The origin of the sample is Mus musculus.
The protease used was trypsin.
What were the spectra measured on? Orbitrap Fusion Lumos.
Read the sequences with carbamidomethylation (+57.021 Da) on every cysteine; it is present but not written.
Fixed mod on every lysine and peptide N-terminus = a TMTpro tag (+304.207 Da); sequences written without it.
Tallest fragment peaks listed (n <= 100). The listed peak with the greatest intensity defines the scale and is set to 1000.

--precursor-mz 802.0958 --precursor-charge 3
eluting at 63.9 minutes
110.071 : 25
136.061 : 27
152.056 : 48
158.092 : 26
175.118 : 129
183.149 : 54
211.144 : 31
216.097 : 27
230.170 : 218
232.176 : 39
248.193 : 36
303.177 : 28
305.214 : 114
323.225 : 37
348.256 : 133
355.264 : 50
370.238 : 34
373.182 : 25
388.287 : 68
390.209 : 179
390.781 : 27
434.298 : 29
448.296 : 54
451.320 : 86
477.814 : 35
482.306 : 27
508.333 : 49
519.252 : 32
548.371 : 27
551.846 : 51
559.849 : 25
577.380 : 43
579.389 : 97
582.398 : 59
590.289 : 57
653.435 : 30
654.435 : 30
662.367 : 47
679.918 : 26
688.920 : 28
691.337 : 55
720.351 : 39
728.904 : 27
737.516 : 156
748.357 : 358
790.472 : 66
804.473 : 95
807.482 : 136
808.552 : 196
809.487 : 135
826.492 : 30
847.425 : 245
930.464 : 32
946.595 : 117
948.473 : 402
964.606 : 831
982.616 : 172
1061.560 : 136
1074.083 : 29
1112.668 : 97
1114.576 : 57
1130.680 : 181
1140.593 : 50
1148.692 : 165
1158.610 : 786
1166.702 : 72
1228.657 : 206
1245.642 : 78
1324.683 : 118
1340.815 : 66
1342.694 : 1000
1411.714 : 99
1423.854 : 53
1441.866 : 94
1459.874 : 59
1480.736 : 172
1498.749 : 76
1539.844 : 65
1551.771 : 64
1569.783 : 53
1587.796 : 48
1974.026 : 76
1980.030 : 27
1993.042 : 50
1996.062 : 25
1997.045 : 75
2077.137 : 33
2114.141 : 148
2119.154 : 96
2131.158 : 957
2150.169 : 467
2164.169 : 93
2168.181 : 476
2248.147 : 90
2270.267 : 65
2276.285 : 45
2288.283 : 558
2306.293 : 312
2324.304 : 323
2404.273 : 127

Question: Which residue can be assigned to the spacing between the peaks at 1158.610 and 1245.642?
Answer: Spacing 87.032 -> serine (S), residue mass 87.032.

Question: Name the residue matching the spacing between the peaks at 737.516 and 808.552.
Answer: A difference of 71.036 is observed; it matches alanine (A), residue mass 71.037.

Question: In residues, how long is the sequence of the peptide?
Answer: It contains 17 residues.

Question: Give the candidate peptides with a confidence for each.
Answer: KASS(ph)PSPLTVGTAESQR, 90% / KASSPS(ph)PLTVGTAESQR, 5%
The peaks do not settle the modification site.

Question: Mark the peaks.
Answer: y13 (1342.694), b4-H3PO4 (964.606), y11 (1158.610), y9 (948.473), y7 (748.357), y8 (847.425), b6-H2O (1228.657), b2 (808.552), y3 (390.209), b6-H3PO4 (1148.692), b1 (737.516), y10 (1061.560), y1 (175.118), p (2404.273), y13-H2O (1324.683), tag ion (305.214), y14-H3PO4 (1411.714), y12 (1245.642), y15-H3PO4 (1498.749), b14-H2O (1997.045), b9-H2O (1539.844), b9-H3PO4 (1459.874), y5 (590.289), y6 (691.337), b3++ (448.296), int. PL-CO (183.149), y16-H3PO4 (1569.783), y11-H2O (1140.593), y9-H2O (930.464), y4 (519.252), int. PL (211.144), y2 (303.177), int. SQ (216.097), b8++ (728.904), y1-NH3 (158.092), b8-H3PO4++ (679.918), y3-NH3 (373.182)

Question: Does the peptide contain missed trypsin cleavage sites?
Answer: Missed after K1; count 1.

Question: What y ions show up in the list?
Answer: y1, y2, y3, y4, y5, y6, y7, y8, y9, y10, y11, y12 and y13.